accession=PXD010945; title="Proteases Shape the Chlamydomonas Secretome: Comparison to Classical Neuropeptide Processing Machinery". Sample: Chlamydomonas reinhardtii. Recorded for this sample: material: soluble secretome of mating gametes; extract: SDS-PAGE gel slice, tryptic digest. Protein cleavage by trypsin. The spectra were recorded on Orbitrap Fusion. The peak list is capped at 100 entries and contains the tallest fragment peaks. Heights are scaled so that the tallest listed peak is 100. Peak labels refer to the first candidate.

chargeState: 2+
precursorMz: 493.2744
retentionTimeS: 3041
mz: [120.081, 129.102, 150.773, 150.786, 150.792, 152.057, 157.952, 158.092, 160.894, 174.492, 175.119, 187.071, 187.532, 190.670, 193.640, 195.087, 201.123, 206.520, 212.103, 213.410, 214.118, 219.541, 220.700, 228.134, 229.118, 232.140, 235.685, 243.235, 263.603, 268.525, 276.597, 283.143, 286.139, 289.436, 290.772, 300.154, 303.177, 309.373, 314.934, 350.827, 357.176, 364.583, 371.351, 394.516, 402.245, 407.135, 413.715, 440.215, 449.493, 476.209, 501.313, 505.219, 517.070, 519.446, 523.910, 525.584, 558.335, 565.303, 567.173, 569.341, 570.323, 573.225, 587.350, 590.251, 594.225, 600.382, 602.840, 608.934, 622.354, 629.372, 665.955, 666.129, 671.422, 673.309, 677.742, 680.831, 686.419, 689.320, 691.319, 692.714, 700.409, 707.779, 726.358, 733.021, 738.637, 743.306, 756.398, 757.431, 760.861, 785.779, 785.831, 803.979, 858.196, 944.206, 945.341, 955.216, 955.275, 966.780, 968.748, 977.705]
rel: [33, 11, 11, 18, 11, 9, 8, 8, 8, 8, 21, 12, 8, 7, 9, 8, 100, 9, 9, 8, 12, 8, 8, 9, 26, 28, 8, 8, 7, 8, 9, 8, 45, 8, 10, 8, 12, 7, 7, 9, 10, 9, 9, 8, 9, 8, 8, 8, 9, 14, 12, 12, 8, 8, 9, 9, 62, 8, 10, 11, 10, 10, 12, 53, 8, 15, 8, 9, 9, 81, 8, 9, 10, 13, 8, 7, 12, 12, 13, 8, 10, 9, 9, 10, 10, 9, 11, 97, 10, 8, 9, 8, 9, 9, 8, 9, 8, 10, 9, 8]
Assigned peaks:
175.12 → y1
232.14 → y2
303.18 → y3
402.25 → y4
501.31 → y5
558.34 → y6
629.37 → y7
700.41 → y8
757.43 → y9
229.12 → b2
286.14 → b3
357.18 → b4
158.09 → y1-17
201.12 → a2
228.13 → internal-AGV
Top candidate: DLGAAGVVAGR
ID confidence: 0.99
Modifications: none
Theoretical neutral mass: 984.5352 Da
Precursor error: -1.0 ppm
Explained intensity: 38%
Backbone bonds with an ion: 9 of 10
Source protein: FAD synthase (CHLRE_13g607600v5, A0A2K3D1K2)
Species: Chlamydomonas reinhardtii